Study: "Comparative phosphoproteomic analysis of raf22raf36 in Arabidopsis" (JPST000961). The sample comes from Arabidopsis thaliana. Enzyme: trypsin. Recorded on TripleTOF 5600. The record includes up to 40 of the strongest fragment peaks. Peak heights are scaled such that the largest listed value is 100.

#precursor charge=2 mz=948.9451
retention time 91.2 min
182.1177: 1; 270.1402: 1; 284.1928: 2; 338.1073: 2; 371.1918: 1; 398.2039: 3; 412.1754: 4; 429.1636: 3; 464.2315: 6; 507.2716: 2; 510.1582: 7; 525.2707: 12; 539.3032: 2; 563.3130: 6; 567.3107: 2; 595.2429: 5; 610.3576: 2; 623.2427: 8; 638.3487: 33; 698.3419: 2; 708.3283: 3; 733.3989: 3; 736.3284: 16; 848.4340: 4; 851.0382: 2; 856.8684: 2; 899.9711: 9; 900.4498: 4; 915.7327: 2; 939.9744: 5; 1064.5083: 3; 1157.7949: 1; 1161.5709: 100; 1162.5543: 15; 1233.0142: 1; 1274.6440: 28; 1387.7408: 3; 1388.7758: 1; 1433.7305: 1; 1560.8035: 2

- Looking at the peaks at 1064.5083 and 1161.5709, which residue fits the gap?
  Here the gap is 97.0626, a match for proline (P) with its residue mass of 97.0528.

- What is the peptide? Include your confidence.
  - VAS(ph)GDILPSEDAVVSTEK (confident)

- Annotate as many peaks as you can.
  338.1073 -> b3, 412.1754 -> b5-H3PO4, 429.1636 -> internal PSED, 464.2315 -> y4, 510.1582 -> b5, 525.2707 -> b6-H3PO4, 563.3130 -> y5, 595.2429 -> a6, 623.2427 -> b6, 638.3487 -> b7-H3PO4, 708.3283 -> a7, 733.3989 -> y7, 736.3284 -> b7, 848.4340 -> y8, 899.9711 -> parent-H3PO4^2, 1064.5083 -> y10, 1161.5709 -> y11, 1274.6440 -> y12, 1387.7408 -> y13

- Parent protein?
  Oxysterol-binding protein-related protein 1D (ORP1D, Q9SAF0), residues 234 to 251 (other genes whose proteins hold it: 1).